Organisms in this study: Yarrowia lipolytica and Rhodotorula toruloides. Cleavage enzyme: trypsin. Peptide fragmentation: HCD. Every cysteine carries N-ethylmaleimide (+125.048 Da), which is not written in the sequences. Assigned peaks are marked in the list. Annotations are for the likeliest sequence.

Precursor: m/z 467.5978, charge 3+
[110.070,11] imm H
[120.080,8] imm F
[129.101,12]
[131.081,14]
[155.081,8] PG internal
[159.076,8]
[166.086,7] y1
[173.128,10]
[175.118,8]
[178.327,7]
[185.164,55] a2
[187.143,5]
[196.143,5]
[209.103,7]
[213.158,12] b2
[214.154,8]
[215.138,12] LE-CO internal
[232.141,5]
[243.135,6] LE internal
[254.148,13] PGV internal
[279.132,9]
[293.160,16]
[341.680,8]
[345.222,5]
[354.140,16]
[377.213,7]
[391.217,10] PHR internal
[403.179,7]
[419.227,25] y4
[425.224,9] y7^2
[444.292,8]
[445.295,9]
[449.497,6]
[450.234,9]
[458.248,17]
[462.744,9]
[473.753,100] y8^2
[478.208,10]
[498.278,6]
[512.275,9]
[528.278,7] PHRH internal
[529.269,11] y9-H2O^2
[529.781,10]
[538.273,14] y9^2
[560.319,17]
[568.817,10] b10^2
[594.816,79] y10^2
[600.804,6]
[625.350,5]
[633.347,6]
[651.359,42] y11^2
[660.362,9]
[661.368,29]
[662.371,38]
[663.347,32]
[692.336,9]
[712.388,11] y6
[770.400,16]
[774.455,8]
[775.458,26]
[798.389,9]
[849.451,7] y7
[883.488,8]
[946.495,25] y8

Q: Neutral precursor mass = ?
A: Mass (neutral) 1399.772 Da, computed as (m/z − 1.00728) × 3.

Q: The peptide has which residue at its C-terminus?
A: Phenylalanine, written F.

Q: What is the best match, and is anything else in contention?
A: VILEPHRHPGVF, near certain, 99%

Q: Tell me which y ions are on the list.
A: y1, y4, y6, y7, y8, y9, y10 and y11.

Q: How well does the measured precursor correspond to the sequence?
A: Theory gives m/z 467.5981; the error is then -0.6 ppm.

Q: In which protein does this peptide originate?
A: rRNA 2'-O-methyltransferase fibrillarin (Rt10032_c24g6686, A0A511KQN1, Rhodotorula toruloides), residues 101 to 112; the same sequence is also encoded elsewhere (other genes: 3).